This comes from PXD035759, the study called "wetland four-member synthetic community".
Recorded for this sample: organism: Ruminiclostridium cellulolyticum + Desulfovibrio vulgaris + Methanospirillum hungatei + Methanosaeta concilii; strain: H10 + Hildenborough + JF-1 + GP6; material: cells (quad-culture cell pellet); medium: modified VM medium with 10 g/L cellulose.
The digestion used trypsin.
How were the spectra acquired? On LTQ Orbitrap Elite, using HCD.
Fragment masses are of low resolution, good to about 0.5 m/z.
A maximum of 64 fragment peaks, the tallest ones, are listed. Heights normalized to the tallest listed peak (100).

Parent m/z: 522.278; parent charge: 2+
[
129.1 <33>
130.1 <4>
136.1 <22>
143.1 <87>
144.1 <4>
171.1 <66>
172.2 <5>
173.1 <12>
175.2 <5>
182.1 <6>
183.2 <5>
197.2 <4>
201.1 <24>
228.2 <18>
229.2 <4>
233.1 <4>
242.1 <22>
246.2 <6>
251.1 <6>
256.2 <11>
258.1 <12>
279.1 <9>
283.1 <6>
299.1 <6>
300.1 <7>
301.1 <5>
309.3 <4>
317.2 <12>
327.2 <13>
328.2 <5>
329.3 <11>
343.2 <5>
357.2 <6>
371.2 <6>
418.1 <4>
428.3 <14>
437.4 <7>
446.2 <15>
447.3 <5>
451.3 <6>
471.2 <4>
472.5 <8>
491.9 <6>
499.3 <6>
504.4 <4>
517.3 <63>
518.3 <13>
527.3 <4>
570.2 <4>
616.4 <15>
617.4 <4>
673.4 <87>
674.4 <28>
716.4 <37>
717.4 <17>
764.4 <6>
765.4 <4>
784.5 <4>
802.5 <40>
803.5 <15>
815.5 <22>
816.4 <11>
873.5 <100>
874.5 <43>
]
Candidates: {"AVAEGVAEAAR": "very high"}
PTMs: none | Calculated monoisotopic mass: 1042.5407 Da | Intensity explained: 64% | Bond coverage: 9 of 10 | Source protein: Malic protein NAD-binding (Ccel_0138, B8I4H2) | Residues: 374-384 | Protein's organism: Ruminiclostridium cellulolyticum | Precursor neutral mass: 1042.541 Da | Stretches of unproven order: A1-V2
Fragment matches:
ion	m/z
y1+	175.2
y2+	246.2
y3+	317.2
y4+	446.2
y5+	517.3
y6+	616.4
y7+	673.4
y8+	802.5
y9+	873.5
y9++	437.4
b2+	171.1
b3+	242.1
b4+	371.2
b6+	527.3
y2-H2O+	228.2
y3-H2O+	299.1
y8-H2O+	784.5
a2+	143.1
a4+	343.2
y4+ M+1	447.3
y5+ M+1	518.3
y6+ M+1	617.4
y7+ M+1	674.4
y8+ M+1	803.5
y9+ M+1	874.5